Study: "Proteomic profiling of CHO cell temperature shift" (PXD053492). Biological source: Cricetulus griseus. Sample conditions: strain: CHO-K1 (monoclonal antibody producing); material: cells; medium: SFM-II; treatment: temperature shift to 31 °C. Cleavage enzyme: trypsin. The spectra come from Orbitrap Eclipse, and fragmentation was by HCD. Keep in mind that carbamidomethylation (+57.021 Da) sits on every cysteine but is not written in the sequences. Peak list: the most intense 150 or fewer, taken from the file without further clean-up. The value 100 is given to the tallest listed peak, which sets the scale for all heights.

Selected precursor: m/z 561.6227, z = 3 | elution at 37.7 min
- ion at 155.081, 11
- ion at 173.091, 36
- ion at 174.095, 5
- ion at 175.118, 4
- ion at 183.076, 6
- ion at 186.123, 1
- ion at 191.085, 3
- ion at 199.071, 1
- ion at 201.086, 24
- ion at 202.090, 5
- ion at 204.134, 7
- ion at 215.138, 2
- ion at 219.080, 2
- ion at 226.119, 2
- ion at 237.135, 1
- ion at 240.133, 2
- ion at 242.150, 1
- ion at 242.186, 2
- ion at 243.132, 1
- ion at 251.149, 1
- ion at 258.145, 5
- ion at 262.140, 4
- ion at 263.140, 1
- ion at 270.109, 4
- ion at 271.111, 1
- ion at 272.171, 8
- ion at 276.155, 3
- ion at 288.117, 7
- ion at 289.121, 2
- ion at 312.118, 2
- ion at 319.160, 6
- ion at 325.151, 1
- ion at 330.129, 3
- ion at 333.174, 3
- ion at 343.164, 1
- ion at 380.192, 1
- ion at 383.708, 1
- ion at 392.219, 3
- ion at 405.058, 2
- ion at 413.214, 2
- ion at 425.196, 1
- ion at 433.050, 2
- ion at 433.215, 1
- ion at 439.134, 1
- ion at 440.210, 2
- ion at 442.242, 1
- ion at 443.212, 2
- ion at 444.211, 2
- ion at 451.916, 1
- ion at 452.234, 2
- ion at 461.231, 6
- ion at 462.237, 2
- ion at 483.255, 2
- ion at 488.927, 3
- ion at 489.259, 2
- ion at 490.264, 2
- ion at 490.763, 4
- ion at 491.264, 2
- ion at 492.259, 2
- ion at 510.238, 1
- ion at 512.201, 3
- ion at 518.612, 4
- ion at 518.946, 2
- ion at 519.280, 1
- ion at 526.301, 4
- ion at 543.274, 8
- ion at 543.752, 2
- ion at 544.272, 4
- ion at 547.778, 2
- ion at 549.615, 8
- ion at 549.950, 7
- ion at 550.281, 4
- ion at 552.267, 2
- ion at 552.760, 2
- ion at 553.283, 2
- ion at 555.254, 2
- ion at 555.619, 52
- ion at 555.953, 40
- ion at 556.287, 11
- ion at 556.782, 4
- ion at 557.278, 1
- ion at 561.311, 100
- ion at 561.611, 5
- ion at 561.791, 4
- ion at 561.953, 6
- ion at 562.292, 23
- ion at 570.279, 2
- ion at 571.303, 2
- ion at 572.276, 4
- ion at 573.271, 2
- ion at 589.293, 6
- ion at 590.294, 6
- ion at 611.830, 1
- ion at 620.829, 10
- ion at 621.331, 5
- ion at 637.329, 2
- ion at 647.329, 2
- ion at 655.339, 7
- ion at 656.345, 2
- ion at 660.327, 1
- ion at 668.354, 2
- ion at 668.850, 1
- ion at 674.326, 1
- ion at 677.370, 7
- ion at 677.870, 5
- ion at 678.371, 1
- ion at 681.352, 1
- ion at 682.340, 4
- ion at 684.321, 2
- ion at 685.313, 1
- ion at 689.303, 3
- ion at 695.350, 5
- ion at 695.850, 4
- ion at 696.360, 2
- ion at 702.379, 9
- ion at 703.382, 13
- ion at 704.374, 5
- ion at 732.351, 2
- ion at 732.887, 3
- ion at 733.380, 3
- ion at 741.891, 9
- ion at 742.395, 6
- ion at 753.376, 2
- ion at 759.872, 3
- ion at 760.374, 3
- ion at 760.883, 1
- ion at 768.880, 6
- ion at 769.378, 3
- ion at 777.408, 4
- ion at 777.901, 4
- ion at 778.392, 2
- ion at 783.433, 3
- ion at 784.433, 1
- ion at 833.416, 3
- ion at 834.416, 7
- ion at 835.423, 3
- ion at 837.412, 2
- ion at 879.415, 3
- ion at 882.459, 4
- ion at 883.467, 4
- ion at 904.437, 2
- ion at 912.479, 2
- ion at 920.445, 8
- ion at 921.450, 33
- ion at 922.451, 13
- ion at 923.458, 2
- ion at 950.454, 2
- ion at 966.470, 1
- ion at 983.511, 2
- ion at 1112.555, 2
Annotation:
  276.155 y2
  413.214 y3
  526.301 y4
  655.339 y5
  783.433 y6
  392.219 y6++
  912.479 y7
  983.511 y8
  492.259 y8++
  1112.555 y9
  556.782 y9++
  620.829 y10++
  677.370 y11++
  451.916 y11+++
  741.891 y12++
  777.408 y13++
  518.612 y13+++
  201.086 b2
  330.129 b3
  443.212 b4
  571.303 b5
  768.880 b13++
  258.145 y2-H2O
  637.329 y5-H2O
  383.708 y6-NH3++
  483.255 y8-H2O++
  547.778 y9-H2O++
  732.887 y12-H2O++
  733.380 y12-NH3++
  183.076 b2-H2O
  312.118 b3-H2O
  682.340 b6-H2O
  753.376 b7-H2O
  570.279 b10-H2O++
  695.350 b12-H2O++
  759.872 b13-H2O++
  173.091 a2
  555.619 precursor-H2O+++
  215.138 int EL-CO
  242.186 int LK
  243.132 int EL
  251.149 int LH
  380.192 int ELH
  174.095 a2 M+1
  202.090 b2 M+1
  518.946 y13+++ M+1
  519.280 y13+++ M+2
  555.953 precursor-H2O+++ M+1
  556.287 precursor-H2O+++ M+2
  621.331 y10++ M+1
  656.345 y5 M+1
  677.870 y11++ M+1
  678.371 y11++ M+2
  695.850 b12-H2O++ M+1
  742.395 y12++ M+1
  760.374 b13-H2O++ M+1
  769.378 b13++ M+1
  784.433 y6 M+1
Leading candidate: EAELKEAEKELHEK
Estimated confidence: almost certain
Modified residues: none
Calculated monoisotopic mass: 1681.8523 Da
Error: -3.6 ppm
Matched intensity: 43%
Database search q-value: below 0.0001
Measured neutral mass: 1681.846 Da
Likely co-fragmented peptide: AESMLQQADK/2 at m/z 560.77, with y2 262.140, b3 288.117, y3 333.174, y4 461.231, y5 589.293, y6 702.379, y7 833.416, y8 920.445